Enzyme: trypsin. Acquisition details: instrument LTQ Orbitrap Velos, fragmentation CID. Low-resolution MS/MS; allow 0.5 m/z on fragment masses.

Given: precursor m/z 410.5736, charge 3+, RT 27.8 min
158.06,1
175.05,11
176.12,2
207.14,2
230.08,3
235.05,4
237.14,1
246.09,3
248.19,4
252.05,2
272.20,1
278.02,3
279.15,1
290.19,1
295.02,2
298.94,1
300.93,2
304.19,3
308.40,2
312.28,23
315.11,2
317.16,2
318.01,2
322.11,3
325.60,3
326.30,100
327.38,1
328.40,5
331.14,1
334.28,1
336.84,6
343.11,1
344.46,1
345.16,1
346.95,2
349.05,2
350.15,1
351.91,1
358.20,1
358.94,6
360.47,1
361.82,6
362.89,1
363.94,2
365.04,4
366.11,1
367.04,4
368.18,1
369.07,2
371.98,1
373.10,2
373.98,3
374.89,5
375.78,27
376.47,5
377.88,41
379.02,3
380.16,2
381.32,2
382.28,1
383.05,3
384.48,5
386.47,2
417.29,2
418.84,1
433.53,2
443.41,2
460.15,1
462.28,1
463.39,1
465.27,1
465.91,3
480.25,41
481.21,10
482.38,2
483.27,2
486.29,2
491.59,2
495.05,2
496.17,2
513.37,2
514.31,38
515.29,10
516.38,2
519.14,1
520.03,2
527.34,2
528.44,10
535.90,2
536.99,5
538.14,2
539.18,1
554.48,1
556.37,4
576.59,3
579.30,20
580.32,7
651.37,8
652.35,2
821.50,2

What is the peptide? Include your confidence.
[TMT6plex]-VGGAHVAPHR
Confidence: secure, 98%

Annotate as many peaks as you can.
y1 (175.05), y2 (312.28), y4 (480.25), y5 (579.30), b4 (514.31), b5 (651.37), b5++ (326.30), b6++ (375.78), b9++ (528.44), y4 iso1 (481.21), b4 iso1 (515.29), y5 iso1 (580.32), b5 iso1 (652.35)

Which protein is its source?
Flavin-containing monooxygenase (PECAL_2P16160, A0A8J2SBC1), residues 134 to 143.

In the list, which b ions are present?
b4, b5, b6 and b9.

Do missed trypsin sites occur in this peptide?
It has none.